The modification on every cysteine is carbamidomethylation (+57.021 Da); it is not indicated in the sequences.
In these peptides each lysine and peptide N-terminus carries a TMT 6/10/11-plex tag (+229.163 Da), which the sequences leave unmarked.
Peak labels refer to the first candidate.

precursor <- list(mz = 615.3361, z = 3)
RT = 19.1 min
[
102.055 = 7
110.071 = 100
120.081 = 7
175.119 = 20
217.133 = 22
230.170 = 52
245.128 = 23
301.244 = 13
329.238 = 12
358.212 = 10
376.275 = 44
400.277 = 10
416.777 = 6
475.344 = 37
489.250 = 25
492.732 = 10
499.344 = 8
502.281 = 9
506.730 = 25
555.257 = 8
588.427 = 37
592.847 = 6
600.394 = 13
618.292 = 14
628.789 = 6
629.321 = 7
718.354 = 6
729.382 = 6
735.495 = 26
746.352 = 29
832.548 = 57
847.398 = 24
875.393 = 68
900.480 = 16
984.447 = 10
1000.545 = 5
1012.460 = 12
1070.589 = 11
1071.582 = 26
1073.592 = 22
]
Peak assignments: 110.071 [immonium H], 875.393 [b6], 832.548 [y5], 230.170 [tag ion], 376.275 [y1], 588.427 [y3], 475.344 [y2], 746.352 [b5], 735.495 [y4], 506.730 [b7^2], 489.250 [b3], 847.398 [a6], 245.128 [internal PF], 217.133 [internal PF-CO], 618.292 [b4], 1012.460 [b7], 358.212 [internal PFL], 555.257 [b8^2], 120.081 [immonium F], 102.055 [immonium E], 718.354 [a5], 416.777 [y5^2], 628.789 [b9^2]
Suggested sequence: GSDEQEHPFLVK
Certainty: secure, 99%
Modifications: only the fixed ones
Chemical formula: C77[13C]8H132N18[15N]2O25
Monoisotopic mass: 1842.9882 Da
Bonds covered: 9 of 11
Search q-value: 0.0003
Species: Gallus gallus
Neutral mass: 1842.986 Da
Residues the ladder does not order: G1-D3

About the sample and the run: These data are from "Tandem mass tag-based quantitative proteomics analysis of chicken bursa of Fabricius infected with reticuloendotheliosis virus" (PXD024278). The sample comes from Gallus gallus. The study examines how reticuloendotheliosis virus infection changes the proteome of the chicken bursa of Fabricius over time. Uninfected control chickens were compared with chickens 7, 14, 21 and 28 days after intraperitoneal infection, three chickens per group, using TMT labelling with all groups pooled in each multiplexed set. Recorded for this sample: strain: specific-pathogen-free chicken; material: bursa of Fabricius; fraction: 5. Protease for the digest: trypsin. The measurements used Q Exactive Plus as the mass spectrometer and HCD for fragmentation.